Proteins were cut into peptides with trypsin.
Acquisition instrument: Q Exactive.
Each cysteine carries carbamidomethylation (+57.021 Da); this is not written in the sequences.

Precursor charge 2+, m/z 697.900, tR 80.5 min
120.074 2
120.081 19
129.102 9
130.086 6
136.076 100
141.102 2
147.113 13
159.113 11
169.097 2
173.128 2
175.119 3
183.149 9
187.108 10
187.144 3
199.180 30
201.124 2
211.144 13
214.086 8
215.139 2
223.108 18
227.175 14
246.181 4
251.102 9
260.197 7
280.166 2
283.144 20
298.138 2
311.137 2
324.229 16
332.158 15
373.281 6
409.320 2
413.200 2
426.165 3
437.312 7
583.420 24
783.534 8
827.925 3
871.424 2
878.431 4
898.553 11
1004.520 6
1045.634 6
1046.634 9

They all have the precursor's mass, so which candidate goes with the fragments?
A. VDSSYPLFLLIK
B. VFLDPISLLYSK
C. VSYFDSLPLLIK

C; VSYFDSLPLLIK. The b and y ions that match come to 3 for A, 1 for B and 8 for C.

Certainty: firm
Peak annotations:
m/z 136.076: imm(Y)
m/z 199.180: int(LL-CO)
m/z 583.420: y5
m/z 283.144: int(YF-CO)
m/z 120.081: imm(F)
m/z 223.108: int(SY-CO)
m/z 324.229: int(LPL)
m/z 332.158: b3-H2O
m/z 227.175: int(LL)
m/z 211.144: int(LP)
m/z 147.113: y1
m/z 159.113: a2
m/z 898.553: y8
m/z 187.108: b2
m/z 183.149: int(LP-CO)
m/z 129.102: y1-H2O
m/z 251.102: int(SY)
m/z 783.534: y7
m/z 437.312: int(LPLL)
m/z 260.197: y2
m/z 130.086: y1-NH3
m/z 373.281: y3
m/z 1045.634: y9
m/z 426.165: int(YFD)
m/z 311.137: int(YF)
m/z 413.200: int(DSLP)
m/z 173.128: int(SL-CO)
m/z 201.124: int(SL)
m/z 169.097: b2-H2O